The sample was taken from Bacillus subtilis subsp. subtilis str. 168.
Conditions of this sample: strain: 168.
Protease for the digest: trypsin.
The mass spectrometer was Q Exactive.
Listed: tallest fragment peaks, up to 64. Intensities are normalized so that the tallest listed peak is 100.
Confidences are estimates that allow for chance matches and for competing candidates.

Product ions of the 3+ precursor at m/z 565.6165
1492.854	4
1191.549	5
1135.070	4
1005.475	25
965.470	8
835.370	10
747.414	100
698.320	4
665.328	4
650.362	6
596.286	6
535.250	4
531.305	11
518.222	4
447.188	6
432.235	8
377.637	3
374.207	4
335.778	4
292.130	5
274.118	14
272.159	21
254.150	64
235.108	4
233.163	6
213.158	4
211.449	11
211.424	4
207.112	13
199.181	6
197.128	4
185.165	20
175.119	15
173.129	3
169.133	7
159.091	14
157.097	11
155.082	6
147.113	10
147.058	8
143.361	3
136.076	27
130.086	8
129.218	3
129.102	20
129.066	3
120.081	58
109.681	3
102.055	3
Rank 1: VGSFLWGLHYEMQK, 0.99
Modifications: none | Precursor error: -0.6 ppm | Share of listed intensity explained: 38% | Bond coverage: 7 of 13 | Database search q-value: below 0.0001 | Protein match: Oxygen-independent coproporphyrinogen-III oxidase-like protein HemZ (hemZ, Q796V8)
Annotation: {"102.06": "imm. E", "120.08": "imm. F", "129.10": "a2", "130.09": "y1-NH3", "136.08": "imm. Y", "147.11": "y1", "157.10": "b2", "159.09": "imm. W", "274.12": "internal GSF-H2O", "292.13": "internal GSF", "518.22": "y4-NH3", "535.25": "y4", "596.29": "y9++", "698.32": "y5", "835.37": "y6", "1005.48": "y8", "1191.55": "y9"}